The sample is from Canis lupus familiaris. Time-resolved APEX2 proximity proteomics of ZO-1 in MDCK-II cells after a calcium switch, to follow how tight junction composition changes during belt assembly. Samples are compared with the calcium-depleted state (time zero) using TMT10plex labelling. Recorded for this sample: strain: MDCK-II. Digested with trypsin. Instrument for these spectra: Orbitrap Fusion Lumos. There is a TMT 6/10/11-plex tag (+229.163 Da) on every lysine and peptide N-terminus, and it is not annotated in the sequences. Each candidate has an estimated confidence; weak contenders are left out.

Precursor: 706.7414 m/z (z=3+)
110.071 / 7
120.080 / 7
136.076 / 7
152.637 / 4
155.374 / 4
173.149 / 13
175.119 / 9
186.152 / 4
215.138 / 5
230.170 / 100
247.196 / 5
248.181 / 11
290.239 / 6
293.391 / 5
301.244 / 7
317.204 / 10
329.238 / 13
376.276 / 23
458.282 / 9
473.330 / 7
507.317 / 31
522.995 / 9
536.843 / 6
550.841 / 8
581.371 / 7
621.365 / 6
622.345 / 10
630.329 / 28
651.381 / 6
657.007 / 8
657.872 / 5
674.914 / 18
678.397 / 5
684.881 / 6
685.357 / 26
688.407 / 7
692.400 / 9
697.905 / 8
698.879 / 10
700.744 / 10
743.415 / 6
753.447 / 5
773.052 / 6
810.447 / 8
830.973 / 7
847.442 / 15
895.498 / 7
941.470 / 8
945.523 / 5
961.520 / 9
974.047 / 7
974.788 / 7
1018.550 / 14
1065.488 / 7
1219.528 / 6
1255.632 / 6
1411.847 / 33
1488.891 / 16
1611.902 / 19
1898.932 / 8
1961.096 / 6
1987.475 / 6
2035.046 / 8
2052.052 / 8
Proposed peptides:
#1 VEGDLKGPEIDMK | almost certain
Chemical formula: C85[13C]12H163N18[15N]3O28S
Precursor error: +0.6 ppm
Cleavages seen: 10 of 12
Order taken from the database: G3-D4, P8-E9
Fragment assignments: y1 at 376.276, y2 at 507.317, y3 at 622.345, y6 at 961.520, y7 at 1018.550, y8(2+) at 688.407, y9 at 1488.891, y11(2+) at 830.973, y12(2+) at 895.498, b1 at 329.238, b2 at 458.282, b4 at 630.329, b5 at 743.415, b6(2+) at 550.841, b9(2+) at 692.400, b11 at 1611.902, y5-NH3 at 847.442, a1 at 301.244, parent-H2O(3+) at 700.744, intact tag at 230.170